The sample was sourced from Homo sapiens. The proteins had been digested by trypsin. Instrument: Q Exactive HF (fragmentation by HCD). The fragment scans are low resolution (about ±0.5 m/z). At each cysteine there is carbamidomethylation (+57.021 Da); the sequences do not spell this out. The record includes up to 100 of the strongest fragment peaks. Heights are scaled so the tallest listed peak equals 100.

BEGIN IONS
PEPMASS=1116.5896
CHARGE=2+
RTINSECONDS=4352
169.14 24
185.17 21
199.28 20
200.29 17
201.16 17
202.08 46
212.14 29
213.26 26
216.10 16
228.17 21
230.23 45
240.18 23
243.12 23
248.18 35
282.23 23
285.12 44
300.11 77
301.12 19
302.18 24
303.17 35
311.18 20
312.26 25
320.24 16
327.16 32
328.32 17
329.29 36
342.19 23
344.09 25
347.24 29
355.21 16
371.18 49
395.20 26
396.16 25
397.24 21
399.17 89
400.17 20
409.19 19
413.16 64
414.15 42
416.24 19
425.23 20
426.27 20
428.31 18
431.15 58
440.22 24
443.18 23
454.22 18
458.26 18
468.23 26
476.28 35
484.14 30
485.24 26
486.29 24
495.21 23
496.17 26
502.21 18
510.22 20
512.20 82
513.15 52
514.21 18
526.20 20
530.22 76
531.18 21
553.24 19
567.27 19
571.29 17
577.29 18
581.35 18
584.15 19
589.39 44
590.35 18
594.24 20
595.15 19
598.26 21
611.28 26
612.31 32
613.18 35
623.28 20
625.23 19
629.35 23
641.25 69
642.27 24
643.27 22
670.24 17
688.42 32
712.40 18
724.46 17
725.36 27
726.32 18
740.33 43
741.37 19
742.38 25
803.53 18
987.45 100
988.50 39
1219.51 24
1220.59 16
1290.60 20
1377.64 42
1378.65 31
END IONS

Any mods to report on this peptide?
No.

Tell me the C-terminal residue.
K = lysine.

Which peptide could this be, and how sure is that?
SNTQVVLLSATMPSDVLEVTK (secure, 99%)

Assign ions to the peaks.
y2 (248.18), y3 (347.24), y4 (476.28), y5 (589.39), y6 (688.42), y7 (803.53), y9 (987.45), y11 (1219.51), y12 (1290.60), y13 (1377.64), b2 (202.08), b3 (303.17), b4 (431.15), b5 (530.22), b6 (629.35), b7 (742.38), y4-H2O (458.26), b3-H2O (285.12), b4-H2O (413.16), b5-H2O (512.20), b6-H2O (611.28), b6-NH3 (612.31), b7-H2O (724.46), b7-NH3 (725.36), a5 (502.21), b5 13C (531.18), y5 13C (590.35), y9 13C (988.50), y11 13C (1220.59), y13 13C (1378.65)